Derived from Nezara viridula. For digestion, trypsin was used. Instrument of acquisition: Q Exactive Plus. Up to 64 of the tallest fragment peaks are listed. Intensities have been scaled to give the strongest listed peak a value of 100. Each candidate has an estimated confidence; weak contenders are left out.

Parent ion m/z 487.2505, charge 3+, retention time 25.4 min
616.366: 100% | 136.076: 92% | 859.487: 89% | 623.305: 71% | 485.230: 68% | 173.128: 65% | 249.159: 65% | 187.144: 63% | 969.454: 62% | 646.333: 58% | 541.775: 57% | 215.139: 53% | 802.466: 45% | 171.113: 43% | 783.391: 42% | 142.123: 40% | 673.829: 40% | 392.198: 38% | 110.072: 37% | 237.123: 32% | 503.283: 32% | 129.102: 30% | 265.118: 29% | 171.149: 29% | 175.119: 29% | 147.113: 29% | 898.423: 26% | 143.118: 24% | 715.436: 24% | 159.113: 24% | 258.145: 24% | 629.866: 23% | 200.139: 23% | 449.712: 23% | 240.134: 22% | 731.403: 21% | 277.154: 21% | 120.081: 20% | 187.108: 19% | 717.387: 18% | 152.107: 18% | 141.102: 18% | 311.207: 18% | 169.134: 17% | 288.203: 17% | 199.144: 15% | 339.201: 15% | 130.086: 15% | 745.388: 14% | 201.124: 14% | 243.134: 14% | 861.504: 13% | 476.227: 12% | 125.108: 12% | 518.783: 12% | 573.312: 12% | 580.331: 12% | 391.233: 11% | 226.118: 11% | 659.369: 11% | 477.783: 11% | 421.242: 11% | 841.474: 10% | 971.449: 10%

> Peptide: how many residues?
12 residues.

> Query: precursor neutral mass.
Computed: 1458.730 Da. Method: (m/z − 1.00728) × 3.

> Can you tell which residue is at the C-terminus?
R (arginine).

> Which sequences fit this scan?
LTYIADHC[+57.0215]PTLR - 99%

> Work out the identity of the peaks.
110.07 imm H, 136.08 imm Y, 175.12 y1, 187.14 a2, 215.14 b2, 288.20 y2, 392.20 y6++, 449.71 y7++, 476.23 y8-H2O++, 485.23 y8++, 541.78 y9++, 623.31 y10++, 646.33 y5, 673.83 y11++, 783.39 y6, 898.42 y7, 969.45 y8
Looks chimeric with: LGSVLEQVK [z=2] - 147.11 y1, 171.11 b2, 258.15 b3, 503.28 y4, 616.37 y5, 715.44 y6, 802.47 y7, 859.49 y8